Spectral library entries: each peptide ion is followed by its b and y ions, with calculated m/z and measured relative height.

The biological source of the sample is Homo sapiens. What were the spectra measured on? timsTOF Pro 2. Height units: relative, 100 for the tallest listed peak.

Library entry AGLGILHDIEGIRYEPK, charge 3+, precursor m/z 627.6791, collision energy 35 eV
244.166 28 y2
299.171 56 b4
412.255 46 b5
496.264 68 y8^2+
595.332 15 b12^2+
610.320 58 y10^2+
662.398 34 b7
678.849 32 y11^2+
735.391 91 y12^2+
777.425 13 b8
819.436 100 b15^2+
820.444 88 y14^2+
862.478 47 y7
876.986 34 y15^2+
991.521 44 y8
1104.605 6 y9
1219.632 30 y10
1356.691 37 y11

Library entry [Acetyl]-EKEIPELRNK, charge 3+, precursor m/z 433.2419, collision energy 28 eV
378.722 37 y6^2+
429.198 14 b3
435.264 55 y7^2+
530.341 38 y4
542.282 38 b4
659.383 28 y5
756.436 100 y6
768.377 12 b6
869.520 35 y7
998.563 22 y8

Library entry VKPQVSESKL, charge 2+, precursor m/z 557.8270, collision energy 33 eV
260.197 28 y2
347.229 22 y3
476.271 18 y4
552.350 11 b5
563.304 17 y5
639.382 20 b6
662.372 40 y6
768.425 15 b7
790.430 21 y7
855.457 35 b8
887.483 100 y8
983.552 23 b9